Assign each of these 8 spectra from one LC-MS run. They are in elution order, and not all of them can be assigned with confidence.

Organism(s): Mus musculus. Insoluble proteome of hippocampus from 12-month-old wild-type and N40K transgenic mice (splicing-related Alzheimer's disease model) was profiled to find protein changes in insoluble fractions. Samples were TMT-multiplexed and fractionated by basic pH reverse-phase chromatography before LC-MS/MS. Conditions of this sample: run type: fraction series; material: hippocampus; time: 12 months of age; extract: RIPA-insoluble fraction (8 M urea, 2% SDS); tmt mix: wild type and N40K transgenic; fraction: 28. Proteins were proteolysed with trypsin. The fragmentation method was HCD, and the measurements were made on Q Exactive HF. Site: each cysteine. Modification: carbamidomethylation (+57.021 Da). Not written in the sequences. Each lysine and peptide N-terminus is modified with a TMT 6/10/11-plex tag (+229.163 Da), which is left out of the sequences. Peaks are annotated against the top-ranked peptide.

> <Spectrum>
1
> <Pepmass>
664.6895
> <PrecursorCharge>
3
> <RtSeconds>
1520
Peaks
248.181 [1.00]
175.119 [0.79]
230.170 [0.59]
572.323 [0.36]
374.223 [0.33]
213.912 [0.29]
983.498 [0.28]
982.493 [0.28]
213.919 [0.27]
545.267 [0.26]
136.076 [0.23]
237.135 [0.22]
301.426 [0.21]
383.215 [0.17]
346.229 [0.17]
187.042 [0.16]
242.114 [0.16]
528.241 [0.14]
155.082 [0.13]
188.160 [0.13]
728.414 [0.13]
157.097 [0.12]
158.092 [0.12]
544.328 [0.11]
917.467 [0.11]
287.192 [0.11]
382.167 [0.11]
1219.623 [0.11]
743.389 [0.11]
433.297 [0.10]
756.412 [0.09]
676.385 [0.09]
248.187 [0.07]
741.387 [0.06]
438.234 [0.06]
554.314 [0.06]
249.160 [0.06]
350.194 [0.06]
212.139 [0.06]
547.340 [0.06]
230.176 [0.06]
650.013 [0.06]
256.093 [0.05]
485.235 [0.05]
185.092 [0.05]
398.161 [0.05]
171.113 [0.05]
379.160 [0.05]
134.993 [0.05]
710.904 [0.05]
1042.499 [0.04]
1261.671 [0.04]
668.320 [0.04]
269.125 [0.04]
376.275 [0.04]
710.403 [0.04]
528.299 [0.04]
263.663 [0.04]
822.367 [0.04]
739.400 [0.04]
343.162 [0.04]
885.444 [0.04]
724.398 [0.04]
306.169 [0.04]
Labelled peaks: 175.119 [y1]; 230.170 [cleaved tag]; 572.323 [b4]; 374.223 [b2]; 983.498 [y10 M+1]; 982.493 [y10]; 545.267 [y5]; 346.229 [a2]; 242.114 [PGS internal]; 528.241 [y5-NH3]; 728.414 [a6]; 158.092 [y1-NH3]; 544.328 [a4]; 287.192 [b1]; 756.412 [b6]; 741.387 [y7]; 438.234 [PGSPV internal]; 554.314 [b4-H2O]; 885.444 [y9]
Peptide matches:
* GSPTPSPRPGSPVPGSER with an M+1 precursor (prob. 99%)
Modified residues: only the fixed ones
Share of listed intensity explained: 46%
Protein: GAS2-like protein 1 (Gas2l1, Q8JZP9)
Order not shown by the fragments: P3-T4, P5-S6, P7-R8, G10-S11, P12-V13, P14-E17

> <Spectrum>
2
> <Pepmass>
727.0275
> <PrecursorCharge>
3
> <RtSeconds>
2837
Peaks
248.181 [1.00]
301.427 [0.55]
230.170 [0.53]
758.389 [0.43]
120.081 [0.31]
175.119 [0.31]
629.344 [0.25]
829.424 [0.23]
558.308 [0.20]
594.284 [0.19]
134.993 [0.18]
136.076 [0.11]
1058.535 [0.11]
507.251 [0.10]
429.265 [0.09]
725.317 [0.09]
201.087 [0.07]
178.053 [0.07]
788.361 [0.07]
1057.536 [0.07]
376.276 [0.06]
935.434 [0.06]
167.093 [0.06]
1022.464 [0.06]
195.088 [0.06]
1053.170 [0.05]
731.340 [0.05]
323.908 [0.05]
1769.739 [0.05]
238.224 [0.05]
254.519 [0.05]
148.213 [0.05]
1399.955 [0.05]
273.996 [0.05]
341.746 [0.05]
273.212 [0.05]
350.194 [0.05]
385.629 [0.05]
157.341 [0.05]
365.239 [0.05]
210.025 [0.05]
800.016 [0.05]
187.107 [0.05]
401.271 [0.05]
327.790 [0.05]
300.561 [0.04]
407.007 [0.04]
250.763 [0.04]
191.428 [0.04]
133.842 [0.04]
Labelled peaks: 230.170 [cleaved tag]; 758.389 [b5]; 120.081 [Imm-F]; 175.119 [y1]; 629.344 [b4]; 829.424 [b6]; 558.308 [b3]; 594.284 [y6]; 1058.535 [b8 M+1]; 507.251 [y5]; 429.265 [b2]; 788.361 [y8]; 1057.536 [b8]; 935.434 [y9]; 1022.464 [y10]; 731.340 [y7]; 273.212 [a1]; 401.271 [a2]
Peptide matches:
* AQEAEALDVSFGHSSSSAR with an M+1 precursor (prob. 99%)
Modified residues: only the fixed ones
Share of listed intensity explained: 49%
Protein: Protein piccolo (Pclo, Q9QYX7)
Order not shown by the fragments: A1-Q2, L7-D8, S15-A18

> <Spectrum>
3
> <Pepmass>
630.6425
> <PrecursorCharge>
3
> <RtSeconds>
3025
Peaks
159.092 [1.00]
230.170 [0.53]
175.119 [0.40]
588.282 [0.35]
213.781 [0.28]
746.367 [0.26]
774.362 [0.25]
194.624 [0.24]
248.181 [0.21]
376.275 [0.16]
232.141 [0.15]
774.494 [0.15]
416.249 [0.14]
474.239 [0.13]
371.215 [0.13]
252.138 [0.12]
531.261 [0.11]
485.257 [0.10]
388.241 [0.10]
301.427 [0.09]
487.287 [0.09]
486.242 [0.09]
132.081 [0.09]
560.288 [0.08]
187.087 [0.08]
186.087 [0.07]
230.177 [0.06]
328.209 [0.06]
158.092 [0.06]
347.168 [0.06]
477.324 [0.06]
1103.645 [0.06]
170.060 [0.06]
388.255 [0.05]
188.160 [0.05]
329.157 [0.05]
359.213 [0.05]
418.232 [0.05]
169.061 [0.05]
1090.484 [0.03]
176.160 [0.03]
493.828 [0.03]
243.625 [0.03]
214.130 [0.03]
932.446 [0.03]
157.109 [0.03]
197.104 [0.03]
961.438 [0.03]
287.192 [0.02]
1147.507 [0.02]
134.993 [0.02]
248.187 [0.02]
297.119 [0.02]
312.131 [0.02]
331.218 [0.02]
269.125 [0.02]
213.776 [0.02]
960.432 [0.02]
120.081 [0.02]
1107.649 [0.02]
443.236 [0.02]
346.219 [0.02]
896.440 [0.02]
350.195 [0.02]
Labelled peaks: 159.092 [Imm-W]; 230.170 [cleaved tag]; 175.119 [y1]; 588.282 [b4]; 746.367 [a5]; 774.362 [b5]; 194.624 [y3++]; 474.239 [b2]; 371.215 [y3-NH3]; 252.138 [y4++]; 531.261 [b3]; 485.257 [y4-H2O]; 388.241 [y3]; 486.242 [y4-NH3]; 560.288 [a4]; 186.087 [GQ internal]; 158.092 [y1-NH3]; 329.157 [N[Deamidated]GR internal]; 359.213 [b1]; 243.625 [y4-NH3++]; 214.130 [GR internal]; 932.446 [a6]; 157.109 [y1-H2O]; 961.438 [b6 M+1]; 331.218 [y2]; 960.432 [b6]
Peptide matches:
* EDGGWWEGQIN[Deamidated]GRR (prob. 90%)
Modified residues: deamidation on N11
Precursor mass error: +2.0 ppm
Share of listed intensity explained: 64%
Protein: SH3 domain-containing kinase-binding protein 1 (Sh3kbp1, Q8R550)
Order not shown by the fragments: E7-I10

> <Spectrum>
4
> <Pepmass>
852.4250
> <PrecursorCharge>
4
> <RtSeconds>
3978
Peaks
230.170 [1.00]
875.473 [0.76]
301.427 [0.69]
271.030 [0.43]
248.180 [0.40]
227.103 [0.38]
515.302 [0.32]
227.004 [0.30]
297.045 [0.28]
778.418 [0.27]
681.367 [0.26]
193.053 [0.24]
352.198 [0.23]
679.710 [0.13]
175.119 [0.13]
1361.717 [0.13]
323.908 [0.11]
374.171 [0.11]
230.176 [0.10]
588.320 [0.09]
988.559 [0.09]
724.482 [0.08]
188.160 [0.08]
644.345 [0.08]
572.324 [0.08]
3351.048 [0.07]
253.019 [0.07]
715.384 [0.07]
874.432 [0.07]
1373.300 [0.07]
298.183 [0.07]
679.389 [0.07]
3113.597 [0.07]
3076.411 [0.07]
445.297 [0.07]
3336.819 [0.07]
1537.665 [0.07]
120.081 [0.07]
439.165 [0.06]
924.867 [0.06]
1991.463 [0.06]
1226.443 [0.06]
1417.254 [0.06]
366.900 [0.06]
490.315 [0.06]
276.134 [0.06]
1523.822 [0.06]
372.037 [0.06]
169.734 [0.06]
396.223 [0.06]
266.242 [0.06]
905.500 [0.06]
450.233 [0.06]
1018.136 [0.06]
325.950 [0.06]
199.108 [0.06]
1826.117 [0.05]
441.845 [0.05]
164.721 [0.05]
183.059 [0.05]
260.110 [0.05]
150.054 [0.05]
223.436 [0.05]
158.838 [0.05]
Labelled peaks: 230.170 [cleaved tag]; 875.473 [y8]; 515.302 [b3]; 778.418 [y7]; 681.367 [y6]; 352.198 [y3-NH3]; 175.119 [y1]; 1361.717 [y12]; 374.171 [PEF internal]; 988.559 [y9]; 644.345 [b4]; 715.384 [b5]; 874.432 [b12++]; 679.389 [b9++]; 120.081 [Imm-F]
Peptide matches:
* VADEALKGDDCDCHPEFLPPPSQPPR with an M+1 precursor (prob. 90%)
Modified residues: only the fixed ones
Share of listed intensity explained: 40%
Protein: E3 ubiquitin-protein ligase TTC3 (Ttc3, O88196)
Order not shown by the fragments: V1-D3, L6-D9, D10-D12, C13-H14, P15-F17, P21-P25

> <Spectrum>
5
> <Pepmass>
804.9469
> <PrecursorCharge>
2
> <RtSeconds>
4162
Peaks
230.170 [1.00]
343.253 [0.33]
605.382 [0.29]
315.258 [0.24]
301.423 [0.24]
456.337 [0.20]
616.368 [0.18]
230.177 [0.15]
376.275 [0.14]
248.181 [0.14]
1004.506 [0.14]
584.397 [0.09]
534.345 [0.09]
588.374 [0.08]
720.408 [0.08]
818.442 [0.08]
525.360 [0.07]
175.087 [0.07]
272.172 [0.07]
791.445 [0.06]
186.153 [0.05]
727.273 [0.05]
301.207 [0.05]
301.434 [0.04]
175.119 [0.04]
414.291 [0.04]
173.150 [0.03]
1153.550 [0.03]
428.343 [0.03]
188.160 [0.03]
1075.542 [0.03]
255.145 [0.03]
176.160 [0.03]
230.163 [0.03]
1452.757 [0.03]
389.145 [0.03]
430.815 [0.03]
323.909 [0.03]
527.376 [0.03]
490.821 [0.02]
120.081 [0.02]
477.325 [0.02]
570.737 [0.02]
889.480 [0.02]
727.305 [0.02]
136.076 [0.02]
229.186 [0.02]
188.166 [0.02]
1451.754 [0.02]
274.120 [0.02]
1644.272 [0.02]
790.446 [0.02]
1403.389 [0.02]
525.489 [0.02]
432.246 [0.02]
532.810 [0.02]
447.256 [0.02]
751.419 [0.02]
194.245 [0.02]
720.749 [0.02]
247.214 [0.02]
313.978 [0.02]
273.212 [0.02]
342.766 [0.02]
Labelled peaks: 230.170 [cleaved tag]; 343.253 [b1]; 605.382 [y4]; 315.258 [a1]; 456.337 [b2]; 616.368 [b3]; 376.275 [y1]; 1004.506 [b6]; 534.345 [y3]; 588.374 [a3]; 720.408 [y5]; 818.442 [b4]; 791.445 [y6]; 1153.550 [y8]; 428.343 [a2]; 1075.542 [b7]; 389.145 [W[Oxidation]AD internal]; 477.325 [y2]; 889.480 [b5]; 274.120 [LC internal]; 790.446 [a4]
Peptide matches:
* LLCW[Oxidation]ADAGTK (prob. 90%)
Modified residues: oxidation on W4
Precursor mass error: +2.8 ppm
Share of listed intensity explained: 64%
Order not shown by the fragments: none

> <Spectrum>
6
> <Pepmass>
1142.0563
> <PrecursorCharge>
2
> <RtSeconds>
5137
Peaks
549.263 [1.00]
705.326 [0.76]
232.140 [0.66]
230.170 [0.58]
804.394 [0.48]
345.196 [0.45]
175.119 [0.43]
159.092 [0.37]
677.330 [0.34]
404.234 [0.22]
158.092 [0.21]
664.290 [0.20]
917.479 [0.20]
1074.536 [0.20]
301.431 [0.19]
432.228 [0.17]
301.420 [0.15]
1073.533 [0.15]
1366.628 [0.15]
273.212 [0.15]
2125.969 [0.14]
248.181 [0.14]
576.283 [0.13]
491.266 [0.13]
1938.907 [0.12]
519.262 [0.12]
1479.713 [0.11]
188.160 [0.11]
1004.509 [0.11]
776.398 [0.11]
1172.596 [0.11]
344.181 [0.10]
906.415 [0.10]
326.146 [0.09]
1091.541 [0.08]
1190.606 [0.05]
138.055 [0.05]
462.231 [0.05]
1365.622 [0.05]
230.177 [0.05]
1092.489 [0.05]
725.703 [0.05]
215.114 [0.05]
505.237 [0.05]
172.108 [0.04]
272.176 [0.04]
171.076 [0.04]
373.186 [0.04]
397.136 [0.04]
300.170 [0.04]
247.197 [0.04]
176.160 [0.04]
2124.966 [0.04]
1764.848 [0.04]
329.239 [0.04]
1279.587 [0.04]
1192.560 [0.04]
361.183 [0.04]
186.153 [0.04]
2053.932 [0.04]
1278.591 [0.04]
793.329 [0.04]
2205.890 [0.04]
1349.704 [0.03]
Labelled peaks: 230.170 [cleaved tag]; 804.394 [b6]; 345.196 [b1]; 175.119 [y1]; 404.234 [a2]; 158.092 [y1-NH3]; 432.228 [b2]; 1938.907 [y17]; 519.262 [a3]; 1479.713 [y12]; 776.398 [a6]
Peptide matches:
* DSDSGLEQ[Deamidated]MSIGHHIRDR (prob. 40%)

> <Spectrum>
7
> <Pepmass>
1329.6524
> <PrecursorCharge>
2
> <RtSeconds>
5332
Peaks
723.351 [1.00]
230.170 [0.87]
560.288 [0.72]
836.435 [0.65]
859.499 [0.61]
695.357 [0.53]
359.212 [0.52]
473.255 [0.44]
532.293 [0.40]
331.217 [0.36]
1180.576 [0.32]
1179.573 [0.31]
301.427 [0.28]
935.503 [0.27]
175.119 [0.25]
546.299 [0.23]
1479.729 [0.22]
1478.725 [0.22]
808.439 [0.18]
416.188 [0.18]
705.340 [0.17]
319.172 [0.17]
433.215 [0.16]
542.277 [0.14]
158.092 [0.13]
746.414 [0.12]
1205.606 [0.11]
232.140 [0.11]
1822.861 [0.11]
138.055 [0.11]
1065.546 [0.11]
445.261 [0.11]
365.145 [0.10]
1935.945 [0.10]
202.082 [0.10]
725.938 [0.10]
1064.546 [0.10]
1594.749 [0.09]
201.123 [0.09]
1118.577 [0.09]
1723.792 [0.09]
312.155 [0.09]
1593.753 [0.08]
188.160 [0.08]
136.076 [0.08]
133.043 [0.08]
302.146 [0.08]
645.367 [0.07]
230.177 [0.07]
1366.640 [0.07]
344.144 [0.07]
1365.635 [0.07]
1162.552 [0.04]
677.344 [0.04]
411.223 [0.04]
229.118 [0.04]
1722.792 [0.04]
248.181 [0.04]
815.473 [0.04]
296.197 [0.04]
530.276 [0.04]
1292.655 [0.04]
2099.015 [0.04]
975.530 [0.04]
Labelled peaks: 723.351 [b4]; 230.170 [cleaved tag]; 560.288 [b3]; 836.435 [b5]; 859.499 [y8]; 695.357 [a4]; 359.212 [b1]; 473.255 [b2]; 532.293 [a3]; 331.217 [a1]; 1180.576 [b8 M+1]; 1179.573 [b8]; 935.503 [b6]; 175.119 [y1]; 546.299 [y5]; 1479.729 [y14 M+1]; 1478.725 [y14]; 808.439 [a5]; 416.188 [y4-NH3]; 705.340 [b4-H2O]; 319.172 [y3]; 433.215 [y4]; 542.277 [b3-H2O]; 158.092 [y1-NH3]; 746.414 [y7]; 1205.606 [y12]; 232.140 [y2]; 1065.546 [b7 M+1]; 445.261 [a2]; 365.145 [NSY internal]; 202.082 [NS internal]; 1064.546 [b7]; 1594.749 [y15 M+1]; 201.123 [TV internal]; 1118.577 [y11]; 1723.792 [y16 M+1]; 1593.753 [y15]; 136.076 [Imm-Y]; 133.043 [Imm-C(cam)]; 302.146 [y3-NH3]; 645.367 [y6]; 1366.640 [y13 M+1]; 344.144 [VED internal]; 1365.635 [y13]; 1162.552 [b8-NH3]; 229.118 [VE internal]; 1722.792 [y16]; 1292.655 [b9]
Peptide matches:
* ENSYIVEDICSGSDLTVINSGR with an M+1 precursor (prob. 99%)
Modified residues: only the fixed ones
Share of listed intensity explained: 90%
Protein: Phospholipid phosphatase-related protein type 4 (Plppr4, Q7TME0)
Order not shown by the fragments: G12-D14

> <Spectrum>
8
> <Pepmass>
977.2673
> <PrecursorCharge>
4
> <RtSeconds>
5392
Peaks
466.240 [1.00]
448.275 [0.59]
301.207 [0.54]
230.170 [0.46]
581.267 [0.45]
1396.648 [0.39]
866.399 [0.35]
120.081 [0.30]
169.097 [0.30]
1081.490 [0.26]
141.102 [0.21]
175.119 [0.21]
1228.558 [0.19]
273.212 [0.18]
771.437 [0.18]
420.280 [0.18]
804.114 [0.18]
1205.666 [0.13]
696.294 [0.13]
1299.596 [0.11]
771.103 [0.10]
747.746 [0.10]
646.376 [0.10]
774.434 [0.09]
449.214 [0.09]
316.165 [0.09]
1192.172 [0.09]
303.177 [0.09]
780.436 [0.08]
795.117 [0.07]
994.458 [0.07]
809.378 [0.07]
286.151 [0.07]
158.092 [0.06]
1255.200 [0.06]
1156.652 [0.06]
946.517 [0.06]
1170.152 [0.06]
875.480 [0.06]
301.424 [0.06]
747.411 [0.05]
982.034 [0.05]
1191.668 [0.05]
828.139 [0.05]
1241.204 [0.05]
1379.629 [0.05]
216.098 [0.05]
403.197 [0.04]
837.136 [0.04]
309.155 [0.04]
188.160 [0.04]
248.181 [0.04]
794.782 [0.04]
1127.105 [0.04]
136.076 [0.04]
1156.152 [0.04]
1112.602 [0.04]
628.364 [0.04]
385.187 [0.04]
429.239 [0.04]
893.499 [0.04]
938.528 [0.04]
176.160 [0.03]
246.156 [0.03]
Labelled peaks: 466.240 [y4]; 448.275 [b2]; 301.207 [b1]; 230.170 [cleaved tag]; 581.267 [y5]; 1396.648 [y13]; 866.399 [y8]; 120.081 [Imm-F]; 169.097 [PA internal]; 1081.490 [y10]; 141.102 [PA-CO internal]; 175.119 [y1]; 1228.558 [y11]; 273.212 [a1]; 420.280 [a2]; 804.114 [b18+++]; 1205.666 [b18++]; 696.294 [y6]; 1299.596 [y12]; 747.746 [b16+++ M+1]; 646.376 [b4]; 774.434 [b5]; 449.214 [y4-NH3]; 316.165 [PAF internal]; 303.177 [y3]; 780.436 [b17+++]; 994.458 [y9]; 809.378 [y7]; 286.151 [y3-NH3]; 158.092 [y1-NH3]; 1255.200 [b19++]; 946.517 [b7]; 1170.152 [b17++]; 875.480 [b6]; 747.411 [b16+++]; 1379.629 [y13-NH3]; 216.098 [SQ internal]; 403.197 [PAFS internal]; 837.136 [b19+++]; 136.076 [Imm-Y]; 628.364 [b4-H2O]; 938.528 [b13-NH3++]; 246.156 [y2]
Peptide matches:
* AFPTQTAGTFKQRPYSVAVPAFSQGLDDYGAR with an M+1 precursor (prob. 99%)
Modified residues: only the fixed ones
Share of listed intensity explained: 87%
Protein: BAR/IMD domain-containing adapter protein 2 (Baiap2, Q8BKX1)
Order not shown by the fragments: P3-T4, G8-S16